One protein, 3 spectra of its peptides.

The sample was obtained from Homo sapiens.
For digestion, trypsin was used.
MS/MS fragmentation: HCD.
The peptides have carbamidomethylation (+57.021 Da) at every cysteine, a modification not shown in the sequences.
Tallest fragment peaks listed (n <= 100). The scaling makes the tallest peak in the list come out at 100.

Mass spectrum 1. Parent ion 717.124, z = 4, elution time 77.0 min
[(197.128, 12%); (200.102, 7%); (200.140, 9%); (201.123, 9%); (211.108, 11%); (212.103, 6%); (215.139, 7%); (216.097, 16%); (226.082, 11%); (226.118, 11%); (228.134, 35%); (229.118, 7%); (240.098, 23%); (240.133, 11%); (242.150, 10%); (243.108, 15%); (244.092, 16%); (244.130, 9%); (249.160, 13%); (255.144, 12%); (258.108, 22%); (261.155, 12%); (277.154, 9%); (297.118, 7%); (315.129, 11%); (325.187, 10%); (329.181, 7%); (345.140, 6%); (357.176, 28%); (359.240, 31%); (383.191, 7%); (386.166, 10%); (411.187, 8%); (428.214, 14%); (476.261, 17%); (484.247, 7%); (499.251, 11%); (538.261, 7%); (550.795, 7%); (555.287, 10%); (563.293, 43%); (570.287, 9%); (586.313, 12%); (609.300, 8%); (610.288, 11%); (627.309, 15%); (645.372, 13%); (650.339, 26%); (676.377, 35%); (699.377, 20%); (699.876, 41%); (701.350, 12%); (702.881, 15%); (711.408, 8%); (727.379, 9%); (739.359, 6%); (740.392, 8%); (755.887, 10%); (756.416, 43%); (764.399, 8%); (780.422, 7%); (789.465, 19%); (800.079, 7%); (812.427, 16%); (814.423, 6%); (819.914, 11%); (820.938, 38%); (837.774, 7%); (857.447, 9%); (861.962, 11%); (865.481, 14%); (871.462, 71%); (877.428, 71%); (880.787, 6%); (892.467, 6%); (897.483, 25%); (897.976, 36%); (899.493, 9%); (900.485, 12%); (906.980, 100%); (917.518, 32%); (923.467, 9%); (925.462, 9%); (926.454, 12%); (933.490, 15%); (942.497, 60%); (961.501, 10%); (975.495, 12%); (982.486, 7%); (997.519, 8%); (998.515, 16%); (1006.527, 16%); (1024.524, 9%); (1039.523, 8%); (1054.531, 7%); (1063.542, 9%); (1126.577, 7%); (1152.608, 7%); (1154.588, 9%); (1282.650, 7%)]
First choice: LNEAAAGLNQAATELVQASRGTPQDLAR, 99%
Fragment matches: y3 = 359.240; y6 = 699.377; y8 = 857.447; y10++ = 550.795; y11++ = 586.313; y12++ = 650.339; y13++ = 699.876; y14++ = 756.416; y15++ = 820.938; y16++ = 871.462; y17++ = 906.980; y18++ = 942.497; y19++ = 1006.527; y20++ = 1063.542; b2 = 228.134; b3 = 357.176; b4 = 428.214; b5 = 499.251; b6 = 570.287; b7 = 627.309; b8 = 740.392; b10 = 982.486; y11-NH3 = 1154.588; y12-NH3 = 1282.650; y15-NH3++ = 812.427; y17-H2O++ = 897.976; y18-H2O++ = 933.490; y19-H2O++ = 997.519; b2-NH3 = 211.108; b4-NH3 = 411.187; b7-H2O = 609.300; b7-NH3 = 610.288; b21-H2O++ = 1024.524; a2 = 200.140; a3 = 329.181; int. QA = 200.102; int. DL-CO = 201.123; int. NE-CO = 216.097; int. NE-H2O = 226.082; int. PQ = 226.118; int. DL = 229.118; int. AGL = 242.150; int. NQ = 243.108; int. NE = 244.092; int. AAT = 244.130; int. NEA-H2O = 297.118; int. NEA = 315.129; int. NEAA = 386.166

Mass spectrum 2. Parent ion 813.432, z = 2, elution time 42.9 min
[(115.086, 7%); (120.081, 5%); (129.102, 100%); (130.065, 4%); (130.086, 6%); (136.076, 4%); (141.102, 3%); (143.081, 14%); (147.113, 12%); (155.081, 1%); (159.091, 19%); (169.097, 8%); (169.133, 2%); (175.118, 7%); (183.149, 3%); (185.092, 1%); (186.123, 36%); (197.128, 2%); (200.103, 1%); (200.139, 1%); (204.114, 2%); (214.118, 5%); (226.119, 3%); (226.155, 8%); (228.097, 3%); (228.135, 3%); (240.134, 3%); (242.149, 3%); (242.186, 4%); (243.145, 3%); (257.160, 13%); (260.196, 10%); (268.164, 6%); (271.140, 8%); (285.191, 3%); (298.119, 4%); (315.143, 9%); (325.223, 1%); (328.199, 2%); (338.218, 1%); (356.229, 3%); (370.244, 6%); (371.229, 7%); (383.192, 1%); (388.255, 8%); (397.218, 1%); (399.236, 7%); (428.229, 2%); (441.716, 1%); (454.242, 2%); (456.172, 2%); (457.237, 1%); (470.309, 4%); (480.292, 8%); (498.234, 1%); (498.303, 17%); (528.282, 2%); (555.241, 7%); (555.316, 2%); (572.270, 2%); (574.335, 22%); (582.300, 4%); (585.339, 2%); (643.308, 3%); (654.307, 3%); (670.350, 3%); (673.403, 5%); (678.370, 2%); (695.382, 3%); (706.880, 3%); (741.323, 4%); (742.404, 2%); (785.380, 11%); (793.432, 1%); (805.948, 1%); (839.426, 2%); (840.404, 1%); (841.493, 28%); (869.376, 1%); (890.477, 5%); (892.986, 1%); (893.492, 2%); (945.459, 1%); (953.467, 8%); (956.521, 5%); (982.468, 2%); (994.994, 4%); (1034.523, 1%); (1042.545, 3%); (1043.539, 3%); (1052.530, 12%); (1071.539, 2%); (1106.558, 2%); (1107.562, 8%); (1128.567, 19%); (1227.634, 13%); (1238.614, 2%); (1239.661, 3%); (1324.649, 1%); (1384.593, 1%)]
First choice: AAAGKVGDDPAVWQLK, 99%
Fragment matches: y1 = 147.113; y2 = 260.196; y3 = 388.255; y4 = 574.335; y5 = 673.403; y7 = 841.493; y8 = 956.521; y9 = 1071.539; y10 = 1128.567; y11 = 1227.634; y12++ = 678.370; y13++ = 706.880; y14++ = 742.404; b2 = 143.081; b3 = 214.118; b4 = 271.140; b5 = 399.236; b6 = 498.303; b8 = 670.350; b9 = 785.380; b10++ = 441.716; b11 = 953.467; b12 = 1052.530; b13 = 1238.614; y1-H2O = 129.102; y1-NH3 = 130.086; y2-H2O = 242.186; y3-H2O = 370.244; y3-NH3 = 371.229; b6-H2O = 480.292; b12-H2O = 1034.523; a2 = 115.086; a3 = 186.123; a4 = 243.145; a6 = 470.309; int. PA-CO = 141.102; int. PA = 169.097; int. AAG = 200.103; int. QL = 242.149; int. AGK = 257.160; int. PAV = 268.164; int. GKV = 285.191; int. WQ = 315.143; int. AAGK = 328.199; int. AGKV = 356.229; int. DPAV = 383.192; int. WQL = 428.229; int. PAVW = 454.242; int. PAVWQ = 582.300; int. PAVWQL = 695.382; immonium W = 159.091

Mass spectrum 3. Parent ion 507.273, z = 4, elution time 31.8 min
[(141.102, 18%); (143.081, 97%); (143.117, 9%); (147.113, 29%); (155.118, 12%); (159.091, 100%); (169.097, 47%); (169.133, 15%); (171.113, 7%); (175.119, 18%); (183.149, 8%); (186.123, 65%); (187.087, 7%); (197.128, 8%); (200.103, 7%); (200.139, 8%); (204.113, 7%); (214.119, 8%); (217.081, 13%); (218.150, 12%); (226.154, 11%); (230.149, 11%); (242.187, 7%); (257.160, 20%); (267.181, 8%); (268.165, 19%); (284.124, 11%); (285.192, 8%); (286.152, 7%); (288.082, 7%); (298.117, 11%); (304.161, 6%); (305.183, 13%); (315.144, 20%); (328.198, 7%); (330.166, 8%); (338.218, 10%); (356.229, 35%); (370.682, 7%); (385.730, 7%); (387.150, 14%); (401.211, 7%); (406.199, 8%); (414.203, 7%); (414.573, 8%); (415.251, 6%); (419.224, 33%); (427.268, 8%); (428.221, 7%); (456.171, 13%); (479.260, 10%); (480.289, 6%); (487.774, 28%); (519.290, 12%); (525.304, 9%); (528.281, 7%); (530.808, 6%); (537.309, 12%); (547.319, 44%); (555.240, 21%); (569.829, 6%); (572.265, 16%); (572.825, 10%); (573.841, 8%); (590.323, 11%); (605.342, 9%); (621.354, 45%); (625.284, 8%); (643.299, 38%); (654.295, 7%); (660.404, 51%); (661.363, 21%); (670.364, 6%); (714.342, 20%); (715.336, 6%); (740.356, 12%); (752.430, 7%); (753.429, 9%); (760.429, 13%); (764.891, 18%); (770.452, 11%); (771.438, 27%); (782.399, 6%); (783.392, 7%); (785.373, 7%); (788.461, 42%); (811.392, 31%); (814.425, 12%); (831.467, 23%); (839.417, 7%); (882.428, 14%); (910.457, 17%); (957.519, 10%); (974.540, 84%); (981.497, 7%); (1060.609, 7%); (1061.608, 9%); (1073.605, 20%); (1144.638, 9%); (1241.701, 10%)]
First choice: AAAGKVGDDPAVWQLKNSAK, 99%
Fragment matches: y1 = 147.113; y2 = 218.150; y3 = 305.183; y4 = 419.224; y5 = 547.319; y6 = 660.404; y7 = 788.461; y8 = 974.540; y8++ = 487.774; y9 = 1073.605; y9++ = 537.309; y10 = 1144.638; y10++ = 572.825; y11 = 1241.701; y11++ = 621.354; y11+++ = 414.573; y14++ = 764.891; y15++ = 814.425; b2 = 143.081; b3 = 214.119; b9 = 785.373; b10 = 882.428; y2-H2O = 200.139; y4-H2O = 401.211; y7-H2O = 770.452; y7-NH3 = 771.438; y7-H2O++ = 385.730; y8-NH3 = 957.519; y8-NH3++ = 479.260; b6-H2O = 480.289; a3 = 186.123; int. PA-CO = 141.102; int. AV-CO = 143.117; int. PA = 169.097; int. AV = 171.113; int. AAG = 200.103; int. LK = 242.187; int. AGK = 257.160; int. PAV = 268.165; int. DPA = 284.124; int. GKV = 285.192; int. VW = 286.152; int. GDD = 288.082; int. WQ = 315.144; int. AAGK = 328.198; int. LKN = 356.229; int. VGDD = 387.150; immonium W = 159.091

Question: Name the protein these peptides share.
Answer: Talin-1 (TLN1, Q9Y490).